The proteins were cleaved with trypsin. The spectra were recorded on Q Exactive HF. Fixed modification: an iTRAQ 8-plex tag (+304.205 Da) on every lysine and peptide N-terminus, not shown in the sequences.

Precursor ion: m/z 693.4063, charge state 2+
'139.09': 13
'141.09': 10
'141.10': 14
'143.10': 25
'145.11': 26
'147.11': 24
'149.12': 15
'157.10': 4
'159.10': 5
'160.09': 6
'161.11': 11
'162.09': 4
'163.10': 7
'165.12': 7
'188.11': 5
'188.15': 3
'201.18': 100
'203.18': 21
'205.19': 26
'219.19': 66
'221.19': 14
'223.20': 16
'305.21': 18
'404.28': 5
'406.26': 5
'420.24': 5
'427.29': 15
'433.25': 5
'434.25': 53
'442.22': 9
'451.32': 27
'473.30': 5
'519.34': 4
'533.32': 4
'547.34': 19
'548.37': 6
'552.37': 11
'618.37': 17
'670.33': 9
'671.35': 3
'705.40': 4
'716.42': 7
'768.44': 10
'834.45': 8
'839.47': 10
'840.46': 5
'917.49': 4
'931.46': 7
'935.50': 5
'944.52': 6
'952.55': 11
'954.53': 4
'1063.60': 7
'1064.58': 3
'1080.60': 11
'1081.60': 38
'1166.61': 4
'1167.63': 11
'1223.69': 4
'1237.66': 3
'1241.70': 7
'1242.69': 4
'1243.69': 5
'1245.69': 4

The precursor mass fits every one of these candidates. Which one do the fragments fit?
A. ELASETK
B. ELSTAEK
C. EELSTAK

Answer: A
Matched b and y fragment ions: 12 for A, 7 for B and 4 for C.

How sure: high, 99%
Labelled peaks: 305.21 = whole tag | 406.26 = a1 | 420.24 = y5²⁺ | 434.25 = b1 | 451.32 = y1 | 519.34 = a2 | 547.34 = b2 | 552.37 = y2 | 618.37 = b3 | 705.40 = b4 | 768.44 = y4 | 834.45 = b5 | 839.47 = y5 | 917.49 = b6-H2O | 935.50 = b6 | 952.55 = y6